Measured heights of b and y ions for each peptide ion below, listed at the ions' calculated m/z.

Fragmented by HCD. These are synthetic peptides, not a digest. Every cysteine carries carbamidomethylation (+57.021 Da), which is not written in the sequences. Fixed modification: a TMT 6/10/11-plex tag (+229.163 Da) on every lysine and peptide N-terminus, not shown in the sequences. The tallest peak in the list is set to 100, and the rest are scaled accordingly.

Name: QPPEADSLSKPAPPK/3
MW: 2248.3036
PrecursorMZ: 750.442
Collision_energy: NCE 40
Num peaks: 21
285.694 5 y3(2+)
358.229 83 b1
376.276 75 y1
473.328 40 y2
548.368 6 y6(2+)
570.381 100 y3
591.884 4 y7(2+)
641.418 10 y4
681.377 5 b4
691.942 14 y9(2+)
738.471 31 y5
756.427 6 b10(2+)
784.974 5 y11(2+)
840.472 4 b12(2+)
849.496 2 y12(2+)
867.441 7 b6
898.022 10 y13(2+)
946.548 12 y14(2+)
954.473 4 b7
1154.589 14 b9
1182.761 2 y7

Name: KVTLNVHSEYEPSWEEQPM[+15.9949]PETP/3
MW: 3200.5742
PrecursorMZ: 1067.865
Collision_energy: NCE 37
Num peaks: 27
116.071 13 y1
217.118 24 y2
394.276 4 b3(2+)
443.214 26 y4
450.818 7 b4(2+)
507.839 32 b5(2+)
557.373 40 b6(2+)
587.428 18 b1
625.903 37 b7(2+)
669.419 23 b8(2+)
686.497 7 b2
687.302 6 y6
733.940 58 b9(2+)
787.544 7 b3
815.472 40 b10(2+)
879.993 100 b11(2+)
900.628 12 b4
928.520 11 b12(2+)
972.036 11 b13(2+)
1014.671 33 b5
1113.740 31 b6
1129.597 8 b15(2+)
1194.118 10 b16(2+)
1250.798 16 b7
1258.147 6 b17(2+)
1466.873 7 b9
1758.979 5 b11

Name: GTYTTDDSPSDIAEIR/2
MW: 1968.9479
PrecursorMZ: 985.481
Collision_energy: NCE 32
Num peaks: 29
175.119 42 y1
287.192 17 b1
288.203 75 y2
388.239 27 b2
417.246 5 y3
488.283 9 y4
551.303 28 b3
601.367 100 y5
652.350 22 b4
716.394 4 y6
753.398 10 b5
803.426 2 y7
868.425 47 b6
900.479 17 y8
983.452 86 b7
987.511 86 y9
1070.484 31 b8
1102.537 32 y10
1217.564 7 y11
1254.569 2 b10
1318.612 9 y12
1369.596 34 b11
1419.660 10 y13
1482.680 5 b12
1553.717 4 b13
1582.723 5 y14
1682.759 9 b14
1683.771 9 y15
1795.844 4 b15

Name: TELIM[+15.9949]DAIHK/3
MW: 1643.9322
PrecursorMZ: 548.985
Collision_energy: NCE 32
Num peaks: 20
257.171 100 y2(2+)
313.713 16 y3(2+)
331.218 2 b1
349.232 18 y4(2+)
376.276 42 y1
406.745 4 y5(2+)
460.260 6 b2
480.263 4 y6(2+)
513.335 74 y2
536.805 1 y7(2+)
573.345 18 b3
626.419 11 y3
635.339 3 b9(2+)
686.429 21 b4
697.456 2 y4
812.483 2 y5
833.464 1 b5
948.491 6 b6
1019.528 9 b7
1132.612 5 b8

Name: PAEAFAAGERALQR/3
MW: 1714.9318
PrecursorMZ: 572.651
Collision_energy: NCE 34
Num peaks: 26
175.119 100 y1
303.178 8 y2
322.204 39 y5(2+)
386.725 2 y6(2+)
398.260 10 b2
415.236 6 y7(2+)
416.262 9 y3
450.754 7 y8(2+)
486.273 7 y9(2+)
487.299 23 y4
527.303 39 b3
559.807 4 y10(2+)
595.325 43 y11(2+)
598.340 88 b4
615.327 13 b10(2+)
643.400 3 y5
650.846 11 b11(2+)
659.847 7 y12(2+)
695.365 12 y13(2+)
707.388 22 b12(2+)
745.408 42 b5
771.417 90 b13(2+)
816.445 25 b6
887.482 6 b7
971.538 3 y9
1073.547 6 b9

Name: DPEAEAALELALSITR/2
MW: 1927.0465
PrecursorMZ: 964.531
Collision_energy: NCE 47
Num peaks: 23
175.119 37 y1
276.167 8 y2
345.197 100 b1
389.251 5 y3
442.250 6 b2
476.283 7 y4
571.292 20 b3
589.367 3 y5
642.330 14 b4
660.404 3 y6
771.372 23 b5
773.488 8 y7
842.409 17 b6
902.531 2 y8
913.446 20 b7
1015.615 2 y9
1026.531 4 b8
1086.652 2 y10
1155.573 5 b9
1157.689 3 y11
1286.731 1 y12
1357.769 2 y13
1583.864 3 y15

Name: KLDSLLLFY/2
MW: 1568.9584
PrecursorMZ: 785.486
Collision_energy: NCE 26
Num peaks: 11
182.081 1 y1
329.150 7 y2
451.789 1 b4(2+)
508.331 9 b5(2+)
564.873 42 b6(2+)
621.415 100 b7(2+)
694.950 57 b8(2+)
815.539 3 b3
1015.655 4 b5
1128.739 9 b6
1241.823 10 b7

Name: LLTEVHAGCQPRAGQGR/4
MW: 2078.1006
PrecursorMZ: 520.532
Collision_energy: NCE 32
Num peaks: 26
175.119 11 y1
232.140 3 y2
343.254 25 b1
360.199 1 y3
371.209 5 y7(2+)
417.220 7 y4
432.211 24 y12(3+)
435.239 2 y8(2+)
456.338 27 b2
461.782 8 b6(2+)
465.234 2 y13(3+)
488.258 14 y5
497.300 2 b7(2+)
515.254 3 y9(2+)
525.811 2 b8(2+)
543.765 45 y10(2+)
557.386 29 b3
579.283 100 y11(2+)
605.826 2 b9(2+)
647.813 30 y12(2+)
669.856 1 b10(2+)
686.429 91 b4
697.347 6 y13(2+)
761.868 2 y14(2+)
785.497 34 b5
812.392 2 y15(2+)

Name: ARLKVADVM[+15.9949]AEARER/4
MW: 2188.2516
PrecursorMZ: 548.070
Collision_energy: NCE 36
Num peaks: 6
175.119 40 y1
266.154 100 y4(2+)
404.932 50 b7(3+)
489.245 20 y8(2+)
606.895 80 b7(2+)
672.387 10 b14(3+)

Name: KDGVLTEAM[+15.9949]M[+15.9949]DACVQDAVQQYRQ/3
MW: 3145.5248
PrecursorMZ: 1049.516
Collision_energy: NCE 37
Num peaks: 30
147.076 9 y1
303.178 12 y2
351.731 54 b2(2+)
380.242 11 b3(2+)
429.776 28 b4(2+)
466.241 22 y3
486.318 39 b5(2+)
536.842 39 b6(2+)
594.299 32 y4
601.363 100 b7(2+)
636.882 99 b8(2+)
702.455 36 b2
710.400 26 b9(2+)
722.358 43 y5
759.477 9 b3
783.917 5 b10(2+)
821.426 24 y6
841.431 14 b11(2+)
858.545 26 b4
876.949 5 b12(2+)
892.464 83 y7
971.629 26 b5
1007.490 37 y8
1072.677 10 b6
1135.549 55 y9
1201.719 24 b7
1234.617 27 y10
1272.756 16 b8
1394.648 19 y11
1465.685 15 y12

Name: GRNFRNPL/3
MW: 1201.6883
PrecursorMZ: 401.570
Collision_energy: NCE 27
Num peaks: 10
222.150 41 b2(2+)
229.155 100 y2
279.172 12 b3(2+)
343.198 12 y3
430.756 41 b5(2+)
458.759 6 y7(2+)
487.778 35 b6(2+)
499.299 12 y4
646.367 18 y5
760.410 12 y6

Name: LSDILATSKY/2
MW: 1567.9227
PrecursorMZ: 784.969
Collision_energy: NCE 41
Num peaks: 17
343.254 16 b1
430.286 8 b2
539.339 11 y2
545.313 100 b3
626.371 15 y3
658.397 33 b4
694.432 2 b9(2+)
727.419 17 y4
771.481 29 b5
798.456 19 y5
842.518 18 b6
911.540 11 y6
943.566 6 b7
1024.624 9 y7
1030.598 2 b8
1139.651 3 y8
1226.683 6 y9

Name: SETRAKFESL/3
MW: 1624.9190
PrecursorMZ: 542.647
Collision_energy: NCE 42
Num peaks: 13
132.102 25 y1
219.134 35 y2
317.202 30 b1
352.200 17 b4(2+)
446.245 100 b2
540.324 6 y7(2+)
547.292 27 b3
590.848 71 y8(2+)
655.369 13 y9(2+)
703.394 7 b4
774.431 19 b5
852.503 7 y5
923.540 16 y6

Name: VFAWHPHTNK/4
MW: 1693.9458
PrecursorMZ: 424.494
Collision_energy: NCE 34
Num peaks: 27
245.663 1 y2(2+)
296.187 3 y3(2+)
321.517 7 y6(3+)
329.239 49 b1
364.716 33 y4(2+)
368.870 7 b7(3+)
376.276 50 y1
383.544 2 y7(3+)
402.552 4 b8(3+)
413.243 60 y5(2+)
435.745 18 b5(2+)
440.566 4 b9(3+)
476.307 69 b2
481.772 9 y6(2+)
484.271 2 b6(2+)
490.319 49 y2
547.344 100 b3
552.801 14 b7(2+)
574.812 4 y7(2+)
591.366 43 y3
603.325 2 b8(2+)
610.330 3 y8(2+)
683.865 1 y9(2+)
728.425 11 y4
733.423 30 b4
825.478 12 y5
870.482 9 b5